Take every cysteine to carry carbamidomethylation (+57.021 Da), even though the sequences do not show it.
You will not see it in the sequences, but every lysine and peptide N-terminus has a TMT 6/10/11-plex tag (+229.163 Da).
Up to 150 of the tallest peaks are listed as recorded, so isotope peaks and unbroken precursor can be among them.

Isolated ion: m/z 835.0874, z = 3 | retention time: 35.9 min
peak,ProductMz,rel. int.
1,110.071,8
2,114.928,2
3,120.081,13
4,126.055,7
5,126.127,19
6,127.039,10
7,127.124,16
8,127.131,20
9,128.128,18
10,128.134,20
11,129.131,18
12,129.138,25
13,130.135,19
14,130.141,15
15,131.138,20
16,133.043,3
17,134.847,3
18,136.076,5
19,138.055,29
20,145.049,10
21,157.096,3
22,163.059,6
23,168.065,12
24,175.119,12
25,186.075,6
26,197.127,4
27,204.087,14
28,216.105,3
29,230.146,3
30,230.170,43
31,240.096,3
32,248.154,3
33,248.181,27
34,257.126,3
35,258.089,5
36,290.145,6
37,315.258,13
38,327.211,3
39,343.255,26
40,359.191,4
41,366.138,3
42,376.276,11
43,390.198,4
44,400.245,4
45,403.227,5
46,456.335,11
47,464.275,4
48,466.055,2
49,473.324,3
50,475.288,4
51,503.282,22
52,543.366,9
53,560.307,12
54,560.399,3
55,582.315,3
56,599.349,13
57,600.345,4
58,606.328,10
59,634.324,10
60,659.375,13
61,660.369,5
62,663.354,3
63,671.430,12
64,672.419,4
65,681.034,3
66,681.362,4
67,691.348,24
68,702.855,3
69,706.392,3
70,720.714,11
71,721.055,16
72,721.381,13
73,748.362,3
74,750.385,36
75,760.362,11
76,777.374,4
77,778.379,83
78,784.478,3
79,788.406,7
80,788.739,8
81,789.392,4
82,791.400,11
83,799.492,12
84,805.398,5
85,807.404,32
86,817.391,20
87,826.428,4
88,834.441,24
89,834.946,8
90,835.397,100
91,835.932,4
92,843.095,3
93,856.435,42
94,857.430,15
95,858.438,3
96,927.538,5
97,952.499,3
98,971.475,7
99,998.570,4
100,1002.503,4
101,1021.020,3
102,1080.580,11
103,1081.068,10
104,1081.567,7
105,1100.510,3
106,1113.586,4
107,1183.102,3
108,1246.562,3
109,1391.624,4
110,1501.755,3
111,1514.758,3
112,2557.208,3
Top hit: LLSQQQADGSFQDPCPVLDR
How sure: very high
Also possible: nothing close
Modified residues: only the fixed ones
Matched intensity: 35%
Bond coverage: 15 of 19
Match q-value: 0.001
Protein match: Complement C4-A (C4A, P0C0L4)
Specificity: one end was not made by the enzyme
Residues whose order the peaks leave open: G9-S10, F11-Q12, P14-C15, P16-V17
Peaks accounted for:
120.081: imm F
126.127: reporter ion
127.124: reporter ion
127.131: reporter ion
128.128: reporter ion
128.134: reporter ion
129.131: reporter ion
129.138: reporter ion
130.135: reporter ion
130.141: reporter ion
131.138: reporter ion
133.043: imm C(cam)
175.119: y1
230.170: whole tag
290.145: y2
315.258: a1
343.255: b1
403.227: y3
456.335: b2
543.366: b3
582.315: y5-NH3
599.349: y5
671.430: b4
799.492: b5
856.435: y7
927.538: b6
971.475: y8
998.570: b7
1113.586: b8
1246.562: y10
1514.758: b12-H2O

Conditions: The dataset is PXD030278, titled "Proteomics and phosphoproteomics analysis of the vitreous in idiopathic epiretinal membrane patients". The sample was prepared from Homo sapiens. Sample details: material: vitreous humor. Digest: trypsin. Instrument: Orbitrap Exploris 480, HCD.